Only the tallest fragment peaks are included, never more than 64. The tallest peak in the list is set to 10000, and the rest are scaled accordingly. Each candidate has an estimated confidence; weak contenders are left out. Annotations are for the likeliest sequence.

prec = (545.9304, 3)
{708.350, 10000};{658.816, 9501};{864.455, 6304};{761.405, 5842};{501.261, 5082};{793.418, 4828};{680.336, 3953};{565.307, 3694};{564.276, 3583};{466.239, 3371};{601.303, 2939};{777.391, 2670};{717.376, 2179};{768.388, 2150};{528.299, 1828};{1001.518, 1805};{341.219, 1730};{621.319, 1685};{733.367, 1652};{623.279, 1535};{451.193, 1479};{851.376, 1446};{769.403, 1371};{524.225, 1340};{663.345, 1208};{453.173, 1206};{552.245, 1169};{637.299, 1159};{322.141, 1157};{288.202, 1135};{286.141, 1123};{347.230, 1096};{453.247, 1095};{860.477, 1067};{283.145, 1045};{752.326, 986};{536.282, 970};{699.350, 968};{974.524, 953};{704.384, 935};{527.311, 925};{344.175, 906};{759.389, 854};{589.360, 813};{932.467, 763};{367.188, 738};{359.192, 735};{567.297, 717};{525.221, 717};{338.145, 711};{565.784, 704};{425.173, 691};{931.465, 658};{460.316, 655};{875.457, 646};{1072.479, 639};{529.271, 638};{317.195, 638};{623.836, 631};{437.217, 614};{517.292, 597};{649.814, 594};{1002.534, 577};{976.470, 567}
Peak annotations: y13(2+) 708.350, y12(2+) 658.816, y8 864.455, y9(2+) 501.261, y7 793.418, y6 680.336, y5 565.307, y4 466.239, y11(2+) 601.303, y9 1001.518, internal DAEH 453.173, internal VDA 286.141, y13-18(2+) 699.350, internal AEH 338.145, y10(2+) 565.784, internal HALD 437.217, y12-18(2+) 649.814
Proposed sequence: GYVDAEHALDVGYAR (0.99)
Calculated monoisotopic mass: 1634.7689 Da; Matched intensity: 49%; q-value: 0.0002; Measured neutral mass: 1634.769 Da

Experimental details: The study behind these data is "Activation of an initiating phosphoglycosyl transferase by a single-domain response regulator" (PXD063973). The sample comes from Myxococcus xanthus DK 1622. Cells grown exponentially in 1% CTT broth; whole-cell SLS lysis, trypsin digest and DIA, or biotin labelling, streptavidin pull-down and on-bead digest with DDA; nanoLC C18, Orbitrap Exploris 480, HCD. Recorded for this sample: strain: DK1622 background; material: cells. The peptides come from proteins digested with trypsin. The spectra come from Orbitrap Exploris 480, and fragmentation was by HCD.